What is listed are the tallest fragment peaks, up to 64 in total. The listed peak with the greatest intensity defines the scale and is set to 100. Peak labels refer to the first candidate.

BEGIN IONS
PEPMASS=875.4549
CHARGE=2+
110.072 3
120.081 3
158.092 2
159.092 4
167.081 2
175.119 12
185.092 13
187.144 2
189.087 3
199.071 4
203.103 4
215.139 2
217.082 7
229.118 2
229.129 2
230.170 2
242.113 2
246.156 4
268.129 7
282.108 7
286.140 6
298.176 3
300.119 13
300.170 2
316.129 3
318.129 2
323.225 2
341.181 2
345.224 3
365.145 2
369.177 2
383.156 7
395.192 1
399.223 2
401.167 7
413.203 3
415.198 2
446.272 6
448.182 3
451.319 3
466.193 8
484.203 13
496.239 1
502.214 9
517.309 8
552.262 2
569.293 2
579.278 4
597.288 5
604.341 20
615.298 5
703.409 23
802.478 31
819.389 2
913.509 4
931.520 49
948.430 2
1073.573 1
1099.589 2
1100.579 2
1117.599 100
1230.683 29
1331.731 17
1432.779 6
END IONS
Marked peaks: [(175.119, "y_1 +R"), (246.156, "y_2 +A"), (345.224, "y_3 +V"), (446.272, "y_4 +T"), (517.309, "y_5 +A"), (604.341, "y_6 +S"), (703.409, "y_7 +V"), (802.478, "y_8 +V"), (931.520, "y_9 +E"), (1117.599, "y_10 +W"), (1230.683, "y_11 +L"), (1331.731, "y_12 +T"), (1432.779, "y_13 +T"), (217.082, "b_2 +DT"), (318.129, "b_3 +T"), (819.389, "b_7"), (948.430, "b_8 +E"), (158.092, "y_1-NH3"), (229.129, "y_2-NH3"), (913.509, "y_9-H2O"), (1099.589, "y_10-H2O"), (1100.579, "y_10-NH3"), (199.071, "b_2-H2O"), (300.119, "b_3-H2O"), (401.167, "b_4-H2O"), (502.214, "b_5-H2O"), (615.298, "b_6-H2O"), (189.087, "a_2"), (185.092, "internal TT-H2O"), (187.144, "internal TL-CO"), (203.103, "internal TT"), (215.139, "internal TL"), (229.118, "internal EV"), (300.170, "internal LW"), (316.129, "internal WE"), (415.198, "internal WEV"), (159.092, "imm W")]
Candidate sequences:
* DTTTTLWEVVSATVAR (99%)
Molecular formula: C76H124N20O27
Matched intensity: 80%
Protein match: Titin (TTN, A0A9F5I8Y1)
Protein positions: 22658-22673
Observed mass: 1748.895 Da
Residues whose order the peaks leave open: D1-T2

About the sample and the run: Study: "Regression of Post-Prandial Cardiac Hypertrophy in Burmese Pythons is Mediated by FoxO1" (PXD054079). Organism: Python bivittatus. Digestion protease: trypsin. The experiment used Q Exactive HF-X as its mass spectrometer. The software merged each recognised isotope cluster into one peak at charge 1.